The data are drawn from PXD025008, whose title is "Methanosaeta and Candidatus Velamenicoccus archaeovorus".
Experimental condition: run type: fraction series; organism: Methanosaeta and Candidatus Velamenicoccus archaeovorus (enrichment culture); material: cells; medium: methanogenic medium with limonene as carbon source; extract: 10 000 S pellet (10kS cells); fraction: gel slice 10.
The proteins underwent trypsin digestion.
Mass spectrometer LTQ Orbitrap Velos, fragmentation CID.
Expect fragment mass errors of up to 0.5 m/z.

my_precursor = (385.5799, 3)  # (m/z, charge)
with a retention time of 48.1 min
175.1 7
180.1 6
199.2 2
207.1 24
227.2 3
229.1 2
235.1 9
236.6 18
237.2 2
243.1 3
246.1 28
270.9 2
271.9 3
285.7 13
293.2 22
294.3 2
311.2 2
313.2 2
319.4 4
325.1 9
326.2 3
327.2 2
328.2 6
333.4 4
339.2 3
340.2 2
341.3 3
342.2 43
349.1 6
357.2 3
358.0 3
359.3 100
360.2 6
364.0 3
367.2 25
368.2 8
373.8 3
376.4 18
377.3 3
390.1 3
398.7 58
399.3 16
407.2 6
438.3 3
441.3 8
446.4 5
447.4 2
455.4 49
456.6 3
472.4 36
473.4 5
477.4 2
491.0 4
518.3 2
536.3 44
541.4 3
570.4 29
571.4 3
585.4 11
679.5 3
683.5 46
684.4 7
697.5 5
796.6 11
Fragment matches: y1+ +R at 175.1, y2+ +A at 246.1, y3+ +L at 359.3, y4+ +L at 472.4, y5+ +L at 585.4, y5++ at 293.2, b2+ +NK at 243.1, b4+ +VV at 441.3, b5+ +E at 570.4, b5++ at 285.7, b6+ +L at 683.5, b7+ +L at 796.6, b7++ at 398.7, b8++ +L at 455.4, b9++ +A at 491.0, y2-NH3+ at 229.1, b3+ or b6++ at 342.2, y3+ isotope at 360.2, y4+ isotope at 473.4, b5+ isotope at 571.4, b6+ isotope at 684.4
Ranked matches:
1. NKVVELLLAR (almost certain)
Precursor error: -0.4 ppm | Bonds covered: 7 of 9 | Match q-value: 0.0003 | Observed mass: 1153.718 Da | Order taken from the database: N1-K2